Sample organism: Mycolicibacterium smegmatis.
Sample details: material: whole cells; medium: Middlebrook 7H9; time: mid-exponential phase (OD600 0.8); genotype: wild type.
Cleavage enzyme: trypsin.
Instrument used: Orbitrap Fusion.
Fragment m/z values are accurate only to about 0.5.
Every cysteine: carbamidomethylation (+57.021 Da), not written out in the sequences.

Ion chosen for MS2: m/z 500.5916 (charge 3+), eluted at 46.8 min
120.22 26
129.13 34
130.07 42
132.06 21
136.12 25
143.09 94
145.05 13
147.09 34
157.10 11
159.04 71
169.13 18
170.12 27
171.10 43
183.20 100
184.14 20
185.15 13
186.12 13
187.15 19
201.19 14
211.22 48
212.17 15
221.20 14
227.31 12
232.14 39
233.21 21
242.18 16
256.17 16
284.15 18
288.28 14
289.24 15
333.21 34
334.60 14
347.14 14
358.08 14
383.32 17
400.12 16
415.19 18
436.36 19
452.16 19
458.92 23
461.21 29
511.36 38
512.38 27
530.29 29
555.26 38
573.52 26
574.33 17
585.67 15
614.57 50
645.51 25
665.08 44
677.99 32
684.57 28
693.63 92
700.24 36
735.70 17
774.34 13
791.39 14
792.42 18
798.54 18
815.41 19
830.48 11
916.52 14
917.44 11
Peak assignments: 120.22 [immonium F], 143.09 [a2], 157.10 [y1-H2O], 171.10 [b2], 289.24 [y2], 458.92 [y7 2+], 555.26 [y4], 665.08 [y11 2+], 815.41 [y6], 916.52 [y7]
Best hit: GLEVGQTFLHENR [0.99]
Mods: none | Theoretical neutral mass: 1498.7528 Da | Error: +0.1 ppm | Intensity explained: 19% | Bonds covered: 5 of 12 | Organism: Mycolicibacterium smegmatis | Precursor neutral mass: 1498.753 Da